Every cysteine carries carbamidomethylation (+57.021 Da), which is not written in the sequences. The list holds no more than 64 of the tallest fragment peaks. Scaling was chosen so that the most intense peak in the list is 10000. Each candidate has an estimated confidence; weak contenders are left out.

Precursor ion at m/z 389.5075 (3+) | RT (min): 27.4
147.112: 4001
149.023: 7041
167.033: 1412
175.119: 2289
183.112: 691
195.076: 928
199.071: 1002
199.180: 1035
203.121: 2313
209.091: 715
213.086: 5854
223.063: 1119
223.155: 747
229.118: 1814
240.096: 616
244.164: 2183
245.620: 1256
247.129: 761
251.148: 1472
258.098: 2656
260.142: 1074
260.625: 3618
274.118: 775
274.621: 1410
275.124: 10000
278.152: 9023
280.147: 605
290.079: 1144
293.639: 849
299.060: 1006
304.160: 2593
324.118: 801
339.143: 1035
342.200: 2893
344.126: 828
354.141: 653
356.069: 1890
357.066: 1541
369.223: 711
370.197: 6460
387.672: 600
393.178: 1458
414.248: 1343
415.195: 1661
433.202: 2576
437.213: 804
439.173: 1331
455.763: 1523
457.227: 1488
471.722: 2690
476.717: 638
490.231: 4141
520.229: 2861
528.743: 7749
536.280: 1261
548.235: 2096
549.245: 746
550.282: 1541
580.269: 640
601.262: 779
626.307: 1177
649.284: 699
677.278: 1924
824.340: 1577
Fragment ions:
y1+ 147.11
y4++ 245.62
a2+ 247.13
y2-H2O+ 260.14
b4++ 274.62
b2+ 275.12
y2+ 278.15
b5++ 339.14
internal PDM 344.13
b3-H2O+ 370.20
b6++ 387.67
y3+ 393.18
y4+ 490.23
b4+ 548.24
y5-H2O+ 601.26
a5+ 649.28
b5+ 677.28
Putative peptide: HHLCEPDMK (prob. 0.99)
Molecular formula: C48H75N15O15S2; Precursor error: -0.2 ppm; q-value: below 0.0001; Precursor neutral mass: 1165.501 Da; Stretches of unproven order: L3-C4

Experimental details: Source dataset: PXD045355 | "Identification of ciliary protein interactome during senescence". Source species: Homo sapiens. Conditions of this sample: strain: RPTEC/TERT1; material: renal proximal tubular epithelial cells; genotype: APEX2 only; extract: streptavidin enrichment of biotinylated proteins. The proteins were cleaved with trypsin. The instrument was Q Exactive.